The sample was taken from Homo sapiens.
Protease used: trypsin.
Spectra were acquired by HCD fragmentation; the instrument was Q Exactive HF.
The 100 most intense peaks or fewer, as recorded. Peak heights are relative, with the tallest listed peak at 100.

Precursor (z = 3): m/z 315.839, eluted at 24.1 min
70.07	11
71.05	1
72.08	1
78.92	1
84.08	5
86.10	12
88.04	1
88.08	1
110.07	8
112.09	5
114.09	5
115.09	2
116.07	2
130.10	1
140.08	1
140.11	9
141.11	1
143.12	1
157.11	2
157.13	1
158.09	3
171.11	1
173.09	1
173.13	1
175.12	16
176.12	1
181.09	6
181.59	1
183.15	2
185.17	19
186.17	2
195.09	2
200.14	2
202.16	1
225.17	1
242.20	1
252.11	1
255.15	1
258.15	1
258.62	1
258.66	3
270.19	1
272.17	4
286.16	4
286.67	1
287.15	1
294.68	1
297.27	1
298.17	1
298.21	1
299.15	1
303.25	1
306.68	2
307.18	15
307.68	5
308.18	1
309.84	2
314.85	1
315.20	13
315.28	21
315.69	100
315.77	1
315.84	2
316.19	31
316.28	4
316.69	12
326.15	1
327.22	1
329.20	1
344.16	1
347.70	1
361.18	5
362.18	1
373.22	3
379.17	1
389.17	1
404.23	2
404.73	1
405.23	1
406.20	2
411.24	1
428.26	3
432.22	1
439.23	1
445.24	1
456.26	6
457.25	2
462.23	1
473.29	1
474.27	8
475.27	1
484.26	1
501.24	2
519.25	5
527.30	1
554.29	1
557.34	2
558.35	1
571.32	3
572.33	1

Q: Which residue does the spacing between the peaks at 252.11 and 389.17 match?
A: Delta = 137.06; match: histidine (H) (residue mass 137.06).

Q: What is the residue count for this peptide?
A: Length: 8 residues.

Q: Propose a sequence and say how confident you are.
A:
#1 HGGHK(prop)TPR (high)

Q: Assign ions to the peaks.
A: 70.07 (P immonium) | 110.07 (H immonium) | 112.09 (R-NH3 immonium) | 157.11 (y1-H2O+) | 158.09 (y1-NH3+) | 175.12 (y1+) | 176.12 (y1+ 13C) | 195.09 (b2+) | 252.11 (b3+) | 255.15 (y2-NH3+) | 272.17 (y2+) | 287.15 (b5++) | 309.84 (prec-H2O+++) | 347.70 (y5++) | 373.22 (y3+) | 389.17 (b4+) | 557.34 (y4+)

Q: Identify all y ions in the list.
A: y1, y2, y3, y4 and y5.